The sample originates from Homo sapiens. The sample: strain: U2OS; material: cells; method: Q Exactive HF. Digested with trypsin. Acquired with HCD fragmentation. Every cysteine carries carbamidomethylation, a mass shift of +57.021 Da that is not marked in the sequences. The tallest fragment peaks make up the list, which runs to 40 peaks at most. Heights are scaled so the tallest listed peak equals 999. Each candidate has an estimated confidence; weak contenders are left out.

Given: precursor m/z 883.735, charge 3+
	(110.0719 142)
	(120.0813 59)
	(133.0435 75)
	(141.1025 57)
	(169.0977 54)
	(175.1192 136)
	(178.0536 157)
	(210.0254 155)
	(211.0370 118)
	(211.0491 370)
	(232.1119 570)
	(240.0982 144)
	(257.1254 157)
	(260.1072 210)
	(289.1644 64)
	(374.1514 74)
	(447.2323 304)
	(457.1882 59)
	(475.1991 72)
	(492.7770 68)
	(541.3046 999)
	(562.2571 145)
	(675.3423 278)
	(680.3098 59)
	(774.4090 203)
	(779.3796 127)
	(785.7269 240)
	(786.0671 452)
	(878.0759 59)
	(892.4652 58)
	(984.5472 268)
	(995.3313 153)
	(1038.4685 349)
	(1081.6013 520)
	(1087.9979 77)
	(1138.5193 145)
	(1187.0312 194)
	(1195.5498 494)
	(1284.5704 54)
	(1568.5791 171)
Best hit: CVNTVGSYHCTCEPPLVLDGSQR (99%)
Chemical formula: C109H173N33O38S3; Explained intensity: 69%; Cleavages seen: 11 of 22; Protein: Latent-transforming growth factor beta-binding protein 4 (LTBP4, Q8N2S1); Position in protein: 1312-1334; Organism: Homo sapiens
Fragment assignments:
- 110.07: imm. H
- 133.04: a1
- 175.12: y1
- 232.11: a2
- 260.11: b2
- 374.15: b3
- 447.23: y4
- 457.19: b4-H2O
- 475.20: b4
- 492.78: y9++
- 541.30: y10++
- 562.26: y5
- 675.34: y6
- 774.41: y7
- 984.55: y9
- 1038.47: y18++
- 1081.60: y10
- 1088.00: y19++
- 1138.52: y20++
- 1187.03: y21-NH3++
- 1195.55: y21++
- 1568.58: b13